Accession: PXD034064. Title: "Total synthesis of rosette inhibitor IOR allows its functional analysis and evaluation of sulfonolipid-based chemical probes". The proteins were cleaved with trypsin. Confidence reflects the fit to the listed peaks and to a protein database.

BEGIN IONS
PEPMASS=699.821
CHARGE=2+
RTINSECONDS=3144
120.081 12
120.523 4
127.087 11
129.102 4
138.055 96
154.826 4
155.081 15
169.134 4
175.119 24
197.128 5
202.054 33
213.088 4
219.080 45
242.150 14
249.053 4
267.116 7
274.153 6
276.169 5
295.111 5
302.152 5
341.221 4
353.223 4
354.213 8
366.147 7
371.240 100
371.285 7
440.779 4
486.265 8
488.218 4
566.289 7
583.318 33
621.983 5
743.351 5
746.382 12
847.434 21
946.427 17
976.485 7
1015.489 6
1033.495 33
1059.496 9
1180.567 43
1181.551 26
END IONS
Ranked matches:
- AM[Oxidation]FGETYPDPVR | 99%
Chemical formula: C62H91N15O20S; Calculated mass: 1397.6286 Da; Explained intensity: 61%; Backbone bonds with an ion: 9 of 11; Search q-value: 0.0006; From protein: Alanine--tRNA ligase (PTSG_10699, F2UQ47); Residues: 688-699; Protein's organism: Salpingoeca rosetta; Precursor neutral mass: 1397.627 Da
Fragment assignments:
ion	m/z
y1	175.12
y3	371.24
y4	486.27
y5	583.32
y6	746.38
y7	847.43
y8	976.49
y9	1033.50
y10	1180.57
b2	219.08
b3	366.15
y3-NH3	354.21
y5-NH3	566.29
y9-H2O	1015.49
b2-CH4SO	155.08
b3-CH4SO	302.15
b5-CH4SO	488.22
int PV-CO	169.13
int PV	197.13
int PD	213.09
int M[Oxidation]F-CO	267.12
int M[Oxidation]F	295.11
imm. F	120.08